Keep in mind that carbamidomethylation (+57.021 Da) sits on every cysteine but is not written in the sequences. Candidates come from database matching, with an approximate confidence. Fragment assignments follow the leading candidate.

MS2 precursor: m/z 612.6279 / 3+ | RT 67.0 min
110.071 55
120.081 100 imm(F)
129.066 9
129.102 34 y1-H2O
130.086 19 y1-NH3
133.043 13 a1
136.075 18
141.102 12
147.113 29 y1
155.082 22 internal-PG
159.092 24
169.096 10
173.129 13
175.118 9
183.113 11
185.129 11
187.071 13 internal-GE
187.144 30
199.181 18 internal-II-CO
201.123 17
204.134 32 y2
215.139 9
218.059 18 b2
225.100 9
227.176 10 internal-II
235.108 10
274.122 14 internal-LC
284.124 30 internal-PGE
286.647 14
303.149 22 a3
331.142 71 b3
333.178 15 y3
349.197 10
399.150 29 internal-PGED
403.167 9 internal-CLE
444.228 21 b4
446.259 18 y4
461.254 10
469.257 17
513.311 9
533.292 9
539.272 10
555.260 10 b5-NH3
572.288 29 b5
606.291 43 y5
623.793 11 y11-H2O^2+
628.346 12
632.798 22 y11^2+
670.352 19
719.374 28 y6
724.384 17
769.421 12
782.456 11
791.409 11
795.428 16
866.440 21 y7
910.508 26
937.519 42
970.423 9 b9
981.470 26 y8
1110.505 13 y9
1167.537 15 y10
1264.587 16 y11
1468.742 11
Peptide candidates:
1) CGIIQPGEDFLCLEGK, very high
Calculated monoisotopic mass: 1834.8594 Da; Precursor error: +1.4 ppm; Share of listed intensity explained: 61%; Cleavages seen: 14 of 15; Measured neutral mass: 1834.862 Da

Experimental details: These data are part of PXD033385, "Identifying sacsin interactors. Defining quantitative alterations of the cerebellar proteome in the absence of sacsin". Species listed for the study: Homo sapiens and Mus musculus. Sample conditions: strain: C57BL/6; material: cerebellum; genotype: wild type; extract: whole tissue lysate (8 M urea); method: Orbitrap Exploris 480. Digestion enzyme: trypsin. For these spectra the fragmentation method was HCD.